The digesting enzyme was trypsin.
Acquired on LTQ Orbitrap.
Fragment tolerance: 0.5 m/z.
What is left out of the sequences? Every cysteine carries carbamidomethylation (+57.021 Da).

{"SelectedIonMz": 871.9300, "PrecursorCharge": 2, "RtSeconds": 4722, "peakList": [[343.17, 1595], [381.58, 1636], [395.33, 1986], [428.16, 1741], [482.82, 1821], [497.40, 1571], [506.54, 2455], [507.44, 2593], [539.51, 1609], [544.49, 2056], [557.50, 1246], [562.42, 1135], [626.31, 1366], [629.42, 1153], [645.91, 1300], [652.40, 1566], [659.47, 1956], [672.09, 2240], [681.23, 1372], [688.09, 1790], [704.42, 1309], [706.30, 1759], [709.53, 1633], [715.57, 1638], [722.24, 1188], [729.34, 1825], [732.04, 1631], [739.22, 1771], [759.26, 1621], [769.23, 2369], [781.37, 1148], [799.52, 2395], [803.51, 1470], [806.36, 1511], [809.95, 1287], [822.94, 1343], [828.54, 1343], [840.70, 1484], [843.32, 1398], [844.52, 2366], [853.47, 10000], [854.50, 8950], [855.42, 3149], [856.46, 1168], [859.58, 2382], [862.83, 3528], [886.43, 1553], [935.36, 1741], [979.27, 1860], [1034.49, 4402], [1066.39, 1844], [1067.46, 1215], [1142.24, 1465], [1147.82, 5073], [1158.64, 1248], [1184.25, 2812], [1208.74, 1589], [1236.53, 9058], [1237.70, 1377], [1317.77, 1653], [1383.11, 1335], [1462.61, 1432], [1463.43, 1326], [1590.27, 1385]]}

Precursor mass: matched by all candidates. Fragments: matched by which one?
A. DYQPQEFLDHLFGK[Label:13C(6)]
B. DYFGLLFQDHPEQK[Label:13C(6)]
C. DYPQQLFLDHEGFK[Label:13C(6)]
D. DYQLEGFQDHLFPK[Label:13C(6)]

B - DYFGLLFQDHPEQK[Label:13C(6)]. Count of matched b and y ions: 2 for A, 13 for B, 3 for C and 3 for D.

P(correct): 99%
Assignments:
1236.53 → b10
1147.82 → y9
1034.49 → y8
862.83 → parent-H2O++
507.44 → y4
659.47 → y11++
1317.77 → y11
709.53 → b6
732.04 → b12++
759.26 → y6
1462.61 → b12
1237.70 → b10 iso1
681.23 → a6
626.31 → y5-H2O
1463.43 → b12 iso1